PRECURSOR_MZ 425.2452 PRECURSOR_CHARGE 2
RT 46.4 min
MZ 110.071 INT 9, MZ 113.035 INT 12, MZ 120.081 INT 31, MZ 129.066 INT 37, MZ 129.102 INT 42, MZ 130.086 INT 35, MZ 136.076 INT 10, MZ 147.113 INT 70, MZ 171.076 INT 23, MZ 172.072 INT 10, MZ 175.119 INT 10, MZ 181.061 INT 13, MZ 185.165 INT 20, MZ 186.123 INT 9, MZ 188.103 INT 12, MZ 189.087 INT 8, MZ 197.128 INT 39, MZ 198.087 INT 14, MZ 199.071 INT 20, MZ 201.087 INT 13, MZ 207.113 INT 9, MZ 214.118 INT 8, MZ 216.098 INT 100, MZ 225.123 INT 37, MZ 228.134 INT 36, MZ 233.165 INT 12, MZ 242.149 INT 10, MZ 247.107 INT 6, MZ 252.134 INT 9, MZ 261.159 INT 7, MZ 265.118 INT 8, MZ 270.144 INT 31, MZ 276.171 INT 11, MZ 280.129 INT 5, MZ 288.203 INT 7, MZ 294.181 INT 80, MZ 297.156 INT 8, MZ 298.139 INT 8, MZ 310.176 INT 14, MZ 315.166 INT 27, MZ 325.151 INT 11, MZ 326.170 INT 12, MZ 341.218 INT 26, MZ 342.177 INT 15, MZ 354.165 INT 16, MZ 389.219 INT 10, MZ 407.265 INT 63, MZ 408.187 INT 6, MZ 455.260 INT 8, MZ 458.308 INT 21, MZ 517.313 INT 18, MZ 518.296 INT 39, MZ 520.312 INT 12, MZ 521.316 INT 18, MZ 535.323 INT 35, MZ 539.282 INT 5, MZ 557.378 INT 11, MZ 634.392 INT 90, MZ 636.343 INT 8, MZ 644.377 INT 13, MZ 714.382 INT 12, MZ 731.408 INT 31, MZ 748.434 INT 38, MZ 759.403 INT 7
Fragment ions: {"147.11": "y1 +K", "294.18": "y2 +F", "407.27": "y3 +L", "535.32": "y4 +Q", "634.39": "y5 +V", "748.43": "y6 +N", "216.10": "b2 +TN", "315.17": "b3 +V", "129.10": "y1-H2O", "130.09": "y1-NH3", "276.17": "y2-H2O", "517.31": "y4-H2O", "518.30": "y4-NH3", "731.41": "y6-NH3", "198.09": "b2-H2O", "199.07": "b2-NH3", "297.16": "b3-H2O", "298.14": "b3-NH3", "539.28": "b5-NH3", "188.10": "a2", "186.12": "internal NV-CO", "214.12": "internal NV", "228.13": "internal VQ", "233.17": "internal LF-CO", "242.15": "internal QL", "261.16": "internal LF", "341.22": "internal VQL", "342.18": "internal NVQ", "389.22": "internal QLF", "455.26": "internal NVQL", "120.08": "Imm-F"}
Candidate: TNVQLFK [high, 99%]
Mods: none | Precursor mass error: +0.3 ppm | Protein: type I protein arginine methyltransferase (A0A0F7SP58) | Residues: 332-338 | Species: Phaffia rhodozyma | Measured neutral mass: 848.476 Da | Stretches of unproven order: none

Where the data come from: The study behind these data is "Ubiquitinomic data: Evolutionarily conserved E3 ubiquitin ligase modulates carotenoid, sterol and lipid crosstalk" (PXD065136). In terms of species, the sample is from Phaffia rhodozyma. Conditions of this sample: strain: CBS 6938; genotype: wild type; material: cells; time: 12 h culture; extract: K-ε-GG ubiquitin remnant peptide enrichment. Proteolytic enzyme: trypsin. Spectra were recorded on Q Exactive HF-X using HCD fragmentation.